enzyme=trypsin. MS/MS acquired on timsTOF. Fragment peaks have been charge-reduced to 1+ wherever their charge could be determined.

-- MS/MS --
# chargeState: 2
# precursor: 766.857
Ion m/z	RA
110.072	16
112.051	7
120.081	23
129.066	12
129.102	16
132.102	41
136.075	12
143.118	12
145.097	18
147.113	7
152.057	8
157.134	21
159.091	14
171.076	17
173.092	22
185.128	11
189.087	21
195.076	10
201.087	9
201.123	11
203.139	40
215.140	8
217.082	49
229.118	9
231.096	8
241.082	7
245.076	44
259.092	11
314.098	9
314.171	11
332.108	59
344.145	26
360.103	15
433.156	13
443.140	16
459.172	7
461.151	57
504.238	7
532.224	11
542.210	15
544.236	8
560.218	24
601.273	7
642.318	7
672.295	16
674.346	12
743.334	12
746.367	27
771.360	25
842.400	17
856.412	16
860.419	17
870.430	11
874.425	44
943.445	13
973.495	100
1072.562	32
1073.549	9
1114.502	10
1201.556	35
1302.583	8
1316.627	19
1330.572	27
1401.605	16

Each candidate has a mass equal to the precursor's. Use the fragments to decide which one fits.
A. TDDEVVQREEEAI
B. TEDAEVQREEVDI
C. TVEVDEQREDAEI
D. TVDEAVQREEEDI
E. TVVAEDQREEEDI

A. Matched b and y ions per candidate: 15 for A, 3 for B, 6 for C, 3 for D and 3 for E.

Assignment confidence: 0.99
Labelled peaks:
- 132.10: y1
- 173.09: int(EA-28)
- 185.13: y2-18
- 189.09: a2
- 201.09: int(EA)
- 201.12: int(EV-28)
- 203.14: y2
- 217.08: b2
- 229.12: int(EV)
- 231.10: int(EE-28)
- 241.08: int(EE-18)
- 245.08: int(DE)
- 259.09: int(EE)
- 314.10: b3-18
- 314.17: y3-18
- 332.11: b3
- 344.15: int(DEV)
- 360.10: int(DDE)
- 433.16: a4
- 443.14: b4-18
- 459.17: int(DDEV)
- 461.15: b4
- 532.22: a5
- 542.21: b5-18
- 544.24: int(REEE)
- 560.22: b5
- 601.27: b10(2+)
- 746.37: y6
- 856.41: y7-18
- 874.43: y7
- 943.45: b8
- 973.50: y8
- 1072.56: y9
- 1302.58: a11
- 1316.63: y11
- 1330.57: b11
- 1401.61: b12